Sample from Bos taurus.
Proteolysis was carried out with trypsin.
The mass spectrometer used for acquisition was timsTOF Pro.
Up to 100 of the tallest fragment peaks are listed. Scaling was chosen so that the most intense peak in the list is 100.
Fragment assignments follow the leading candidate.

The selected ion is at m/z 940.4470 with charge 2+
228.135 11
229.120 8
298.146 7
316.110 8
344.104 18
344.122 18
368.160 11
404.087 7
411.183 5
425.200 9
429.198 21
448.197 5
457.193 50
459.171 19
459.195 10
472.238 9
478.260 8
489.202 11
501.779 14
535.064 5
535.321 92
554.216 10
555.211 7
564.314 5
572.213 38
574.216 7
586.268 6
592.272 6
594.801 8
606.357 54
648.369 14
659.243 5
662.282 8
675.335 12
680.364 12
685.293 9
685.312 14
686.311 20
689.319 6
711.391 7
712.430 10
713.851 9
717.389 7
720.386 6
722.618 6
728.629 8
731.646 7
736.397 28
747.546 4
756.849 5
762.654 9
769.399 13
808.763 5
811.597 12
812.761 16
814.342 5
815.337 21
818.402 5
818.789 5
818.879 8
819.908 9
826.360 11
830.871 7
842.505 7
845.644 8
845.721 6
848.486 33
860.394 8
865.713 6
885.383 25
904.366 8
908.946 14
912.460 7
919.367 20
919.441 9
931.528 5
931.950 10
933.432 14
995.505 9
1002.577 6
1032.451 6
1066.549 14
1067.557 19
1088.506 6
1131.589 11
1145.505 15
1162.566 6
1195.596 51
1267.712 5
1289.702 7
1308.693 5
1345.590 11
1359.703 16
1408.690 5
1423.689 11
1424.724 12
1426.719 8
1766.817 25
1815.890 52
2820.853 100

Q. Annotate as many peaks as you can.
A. y4 at 535.321; y5 +A at 606.357; y7 +LE at 848.486; y8 +M[+15.9949] at 995.505; y9 +A at 1066.549; y10 +E at 1195.596; y11 +I at 1308.693; y12 +D at 1423.689; y15 +DDI at 1766.817; b3 +[+42.0106]-ADD at 344.104; b4 +I at 457.193; b5 +D at 572.213; b6 +I at 685.312; b7 +E at 814.342; b8 +A at 885.383; b10 +M[+15.9949]L at 1145.505; b12 +EA at 1345.590; y6-H2O at 717.389; y12-CH4SO at 1359.703; b5-H2O at 554.216; a3 at 316.110; a4 at 429.198; p-NH3^2+ at 931.950; int DDID at 459.171

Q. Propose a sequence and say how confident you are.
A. [+42.0106]-ADDIDIEAM[+15.9949]LEAPYKK
Reliability: almost certain, 99%
Other possibilities: none found

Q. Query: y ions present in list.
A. y4, y5, y7, y8, y9, y10, y11, y12 and y15.

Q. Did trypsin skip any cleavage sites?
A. 1 altogether: after K15.